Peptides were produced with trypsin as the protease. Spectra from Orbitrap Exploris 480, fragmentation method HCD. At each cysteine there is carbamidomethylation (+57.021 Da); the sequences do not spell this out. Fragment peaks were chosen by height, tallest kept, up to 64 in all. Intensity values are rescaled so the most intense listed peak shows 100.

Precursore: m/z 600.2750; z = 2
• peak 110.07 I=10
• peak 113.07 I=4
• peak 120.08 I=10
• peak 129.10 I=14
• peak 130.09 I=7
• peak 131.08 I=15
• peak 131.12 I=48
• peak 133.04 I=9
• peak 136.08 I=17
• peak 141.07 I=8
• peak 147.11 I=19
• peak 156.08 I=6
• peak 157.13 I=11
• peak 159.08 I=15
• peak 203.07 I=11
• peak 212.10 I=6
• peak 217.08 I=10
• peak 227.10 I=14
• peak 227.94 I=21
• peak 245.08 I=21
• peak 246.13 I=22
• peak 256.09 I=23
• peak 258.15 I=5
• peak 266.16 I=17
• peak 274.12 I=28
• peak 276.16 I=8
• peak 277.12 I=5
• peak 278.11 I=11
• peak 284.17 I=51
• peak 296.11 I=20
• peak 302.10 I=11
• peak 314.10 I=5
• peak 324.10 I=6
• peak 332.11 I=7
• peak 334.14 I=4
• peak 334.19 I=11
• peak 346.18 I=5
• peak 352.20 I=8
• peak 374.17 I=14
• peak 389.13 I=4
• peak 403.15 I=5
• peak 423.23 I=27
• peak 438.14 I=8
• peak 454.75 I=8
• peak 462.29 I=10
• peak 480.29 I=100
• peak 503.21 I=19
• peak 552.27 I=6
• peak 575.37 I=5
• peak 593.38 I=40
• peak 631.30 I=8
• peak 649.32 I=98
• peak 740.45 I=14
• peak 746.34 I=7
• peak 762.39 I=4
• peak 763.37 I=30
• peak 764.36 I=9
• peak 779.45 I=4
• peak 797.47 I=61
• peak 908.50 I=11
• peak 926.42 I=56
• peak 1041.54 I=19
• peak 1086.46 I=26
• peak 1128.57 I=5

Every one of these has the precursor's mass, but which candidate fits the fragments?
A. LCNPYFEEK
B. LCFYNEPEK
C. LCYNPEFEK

C = LCYNPEFEK.

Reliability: 0.99
Explained peaks:
120.08 Imm-F
129.10 y1-H2O
130.09 y1-NH3
133.04 Imm-C(cam)
136.08 Imm-Y
147.11 y1
246.13 a2
258.15 y2-H2O
274.12 b2
276.16 y2
374.17 internal PEF
423.23 y3
438.14 internal CYN
503.21 internal PEFE
552.27 y4
631.30 y5-H2O
649.32 y5
746.34 y6-NH3
763.37 y6
926.42 y7
1086.46 y8